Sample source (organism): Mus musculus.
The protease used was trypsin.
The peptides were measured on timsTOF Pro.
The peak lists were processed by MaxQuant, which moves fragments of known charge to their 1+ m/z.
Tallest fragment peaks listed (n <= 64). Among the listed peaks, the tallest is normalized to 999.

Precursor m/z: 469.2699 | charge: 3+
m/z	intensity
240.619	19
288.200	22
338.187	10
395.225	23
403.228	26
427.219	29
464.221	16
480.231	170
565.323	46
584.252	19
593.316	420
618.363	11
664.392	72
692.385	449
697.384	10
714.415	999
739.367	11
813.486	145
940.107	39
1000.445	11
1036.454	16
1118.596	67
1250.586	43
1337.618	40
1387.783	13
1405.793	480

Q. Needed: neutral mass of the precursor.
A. Mass (neutral) 1404.788 Da, computed as (m/z − 1.00728) × 3.

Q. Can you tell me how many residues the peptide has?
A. Number of residues: 11.

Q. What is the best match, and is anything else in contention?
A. GRHEIVPK[hydroxyisobutyryl]DIR (probable)

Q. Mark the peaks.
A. 240.619 (b4++), 288.200 (y2), 395.225 (b7++), 403.228 (y3), 427.219 (int PK[hydroxyisobutyryl]D), 480.231 (b4), 565.323 (a5), 593.316 (b5), 664.392 (a6), 692.385 (b6), 697.384 (y5-NH3), 714.415 (y5), 813.486 (y6), 1118.596 (b9), 1405.793 (prec)

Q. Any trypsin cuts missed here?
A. Yes, 1; the enzyme did not cut after R2.

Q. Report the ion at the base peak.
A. m/z: 714.415 | Ion: y5 | Description: the last 5 residues (PKDIR), charge 1+

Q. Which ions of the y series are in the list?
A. y2, y3, y5 and y6.